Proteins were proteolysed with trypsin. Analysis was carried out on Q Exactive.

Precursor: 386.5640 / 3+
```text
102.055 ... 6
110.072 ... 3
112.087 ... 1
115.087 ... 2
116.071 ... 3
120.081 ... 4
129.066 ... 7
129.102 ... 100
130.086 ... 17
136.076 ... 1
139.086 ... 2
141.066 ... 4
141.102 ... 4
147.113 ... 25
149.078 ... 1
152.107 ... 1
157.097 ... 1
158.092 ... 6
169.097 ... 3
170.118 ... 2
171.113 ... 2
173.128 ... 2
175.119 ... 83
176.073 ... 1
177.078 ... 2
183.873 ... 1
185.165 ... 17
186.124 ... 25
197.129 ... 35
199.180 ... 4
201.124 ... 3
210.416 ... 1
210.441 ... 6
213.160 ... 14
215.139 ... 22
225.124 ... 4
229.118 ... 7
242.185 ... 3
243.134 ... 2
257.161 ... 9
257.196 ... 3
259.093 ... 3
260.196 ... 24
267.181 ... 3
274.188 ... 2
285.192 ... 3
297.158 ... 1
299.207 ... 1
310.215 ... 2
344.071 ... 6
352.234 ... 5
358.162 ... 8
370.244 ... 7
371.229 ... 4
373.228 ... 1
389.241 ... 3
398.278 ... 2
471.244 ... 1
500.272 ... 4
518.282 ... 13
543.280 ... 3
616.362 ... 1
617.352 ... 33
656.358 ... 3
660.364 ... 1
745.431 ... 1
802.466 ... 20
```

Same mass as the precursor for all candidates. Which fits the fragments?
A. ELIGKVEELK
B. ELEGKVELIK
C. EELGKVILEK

ELIGKVEELK, labeled A. Match counts for b and y ions: 8 for A, 4 for B and 4 for C.

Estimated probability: 0.99
Explained peaks:
147.113 → y1
260.196 → y2
389.241 → y3
518.282 → y4
617.352 → y5
373.228 → y6(2+)
802.466 → y7
243.134 → b2
129.102 → y1-18
130.086 → y1-17
242.185 → y2-18
371.229 → y3-18
500.272 → y4-18
225.124 → b2-18
102.055 → a1
215.139 → a2
285.192 → internal GKV
299.207 → internal IGK
358.162 → internal VEE
398.278 → internal IGKV
471.244 → internal VEEL